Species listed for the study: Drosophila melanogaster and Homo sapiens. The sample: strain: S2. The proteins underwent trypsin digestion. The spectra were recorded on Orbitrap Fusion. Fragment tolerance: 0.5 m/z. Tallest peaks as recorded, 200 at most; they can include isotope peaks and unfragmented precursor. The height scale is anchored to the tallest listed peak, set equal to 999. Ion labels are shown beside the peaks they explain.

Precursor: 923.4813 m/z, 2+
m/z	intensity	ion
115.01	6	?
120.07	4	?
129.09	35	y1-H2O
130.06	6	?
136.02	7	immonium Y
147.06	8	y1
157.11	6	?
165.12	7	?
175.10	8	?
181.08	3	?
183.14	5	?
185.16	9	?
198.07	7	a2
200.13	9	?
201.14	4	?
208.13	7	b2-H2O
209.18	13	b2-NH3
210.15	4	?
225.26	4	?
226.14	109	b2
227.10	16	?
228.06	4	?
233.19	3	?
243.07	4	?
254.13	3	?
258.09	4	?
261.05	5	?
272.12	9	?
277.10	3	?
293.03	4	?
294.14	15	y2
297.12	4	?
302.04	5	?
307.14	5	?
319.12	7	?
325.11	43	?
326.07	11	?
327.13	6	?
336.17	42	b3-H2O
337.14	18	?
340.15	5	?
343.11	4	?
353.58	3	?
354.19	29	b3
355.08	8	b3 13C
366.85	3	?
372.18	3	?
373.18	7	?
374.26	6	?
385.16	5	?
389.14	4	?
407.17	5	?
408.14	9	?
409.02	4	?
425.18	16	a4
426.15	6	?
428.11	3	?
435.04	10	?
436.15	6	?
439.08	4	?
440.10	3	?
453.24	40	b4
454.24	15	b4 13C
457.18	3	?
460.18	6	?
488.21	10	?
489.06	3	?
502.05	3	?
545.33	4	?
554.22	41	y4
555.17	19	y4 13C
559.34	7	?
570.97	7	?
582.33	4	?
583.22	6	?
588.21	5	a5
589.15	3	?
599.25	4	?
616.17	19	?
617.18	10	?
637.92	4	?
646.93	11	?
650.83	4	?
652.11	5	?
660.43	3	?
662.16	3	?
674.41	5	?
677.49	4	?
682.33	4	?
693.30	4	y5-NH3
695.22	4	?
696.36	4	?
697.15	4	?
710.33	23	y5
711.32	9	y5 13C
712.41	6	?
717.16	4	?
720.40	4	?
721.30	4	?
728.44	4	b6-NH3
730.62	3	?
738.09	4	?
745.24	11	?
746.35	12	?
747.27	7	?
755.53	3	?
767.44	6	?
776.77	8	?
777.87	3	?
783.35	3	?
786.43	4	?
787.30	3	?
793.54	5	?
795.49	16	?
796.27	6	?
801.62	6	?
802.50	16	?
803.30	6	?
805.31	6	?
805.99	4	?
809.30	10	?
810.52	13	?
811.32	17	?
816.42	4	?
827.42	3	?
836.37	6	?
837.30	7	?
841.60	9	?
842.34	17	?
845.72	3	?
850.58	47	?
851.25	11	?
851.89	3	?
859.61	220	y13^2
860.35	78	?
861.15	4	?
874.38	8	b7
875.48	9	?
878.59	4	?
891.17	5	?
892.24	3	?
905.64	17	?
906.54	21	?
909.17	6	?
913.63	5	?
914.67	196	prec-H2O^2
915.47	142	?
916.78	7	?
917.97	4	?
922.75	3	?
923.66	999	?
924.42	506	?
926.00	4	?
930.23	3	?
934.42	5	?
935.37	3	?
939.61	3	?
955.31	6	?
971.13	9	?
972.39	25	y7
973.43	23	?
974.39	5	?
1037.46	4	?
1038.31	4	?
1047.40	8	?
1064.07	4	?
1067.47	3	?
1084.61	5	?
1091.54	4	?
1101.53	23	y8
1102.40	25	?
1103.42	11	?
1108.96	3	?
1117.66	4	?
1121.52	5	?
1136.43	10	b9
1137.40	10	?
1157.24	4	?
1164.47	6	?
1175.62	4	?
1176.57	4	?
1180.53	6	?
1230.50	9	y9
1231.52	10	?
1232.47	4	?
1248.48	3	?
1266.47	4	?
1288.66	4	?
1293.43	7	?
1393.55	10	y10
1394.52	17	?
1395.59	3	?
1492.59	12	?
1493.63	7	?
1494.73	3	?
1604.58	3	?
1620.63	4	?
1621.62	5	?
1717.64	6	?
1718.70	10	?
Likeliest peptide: KPQVYEEYVRPYFK, 99%
Mods: none
Chemical formula: C89H128N20O23
Precursor mass error: +1.0 ppm
Bond coverage: 11 of 13
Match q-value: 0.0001
Protein match: Uncharacterized protein, isoform D (Dmel\CG31974, M9PDQ9)
Measured neutral mass: 1844.948 Da
Order not fixed by the main ion series: Y8-V9, P11-Y12